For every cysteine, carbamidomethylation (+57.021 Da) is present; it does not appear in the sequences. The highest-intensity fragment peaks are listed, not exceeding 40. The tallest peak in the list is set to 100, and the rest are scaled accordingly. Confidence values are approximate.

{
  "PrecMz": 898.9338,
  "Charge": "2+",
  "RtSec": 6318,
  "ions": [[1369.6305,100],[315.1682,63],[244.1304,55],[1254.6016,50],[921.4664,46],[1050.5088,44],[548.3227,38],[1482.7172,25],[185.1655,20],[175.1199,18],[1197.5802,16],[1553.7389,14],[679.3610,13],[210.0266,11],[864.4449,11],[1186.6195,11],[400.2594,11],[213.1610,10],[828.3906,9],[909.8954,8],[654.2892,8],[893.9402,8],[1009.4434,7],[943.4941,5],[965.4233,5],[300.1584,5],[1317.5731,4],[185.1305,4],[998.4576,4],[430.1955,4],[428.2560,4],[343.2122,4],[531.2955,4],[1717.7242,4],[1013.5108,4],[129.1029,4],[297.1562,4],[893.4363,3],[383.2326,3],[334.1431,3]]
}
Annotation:
m/z 175.1199: y1
m/z 548.3227: y4
m/z 679.3610: y5
m/z 864.4449: y7
m/z 921.4664: y8
m/z 1050.5088: y9
m/z 1197.5802: y10
m/z 1254.6016: y11
m/z 1369.6305: y12
m/z 1482.7172: y13
m/z 1553.7389: y14
m/z 244.1304: b3
m/z 315.1682: b4
m/z 428.2560: b5
m/z 531.2955: y4-NH3
m/z 297.1562: b4-H2O
m/z 400.2594: a5
m/z 185.1305: AI internal
m/z 300.1584: AIN[Deamidated] internal
m/z 334.1431: GFE internal
Call: SGVAIN[Deamidated]GFEGGQMPLYR 50% / SGVAIN[Deamidated]GFEGGQMPIYR 50%

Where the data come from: The protein sample was treated with trypsin for digestion. These spectra were measured on Q Exactive.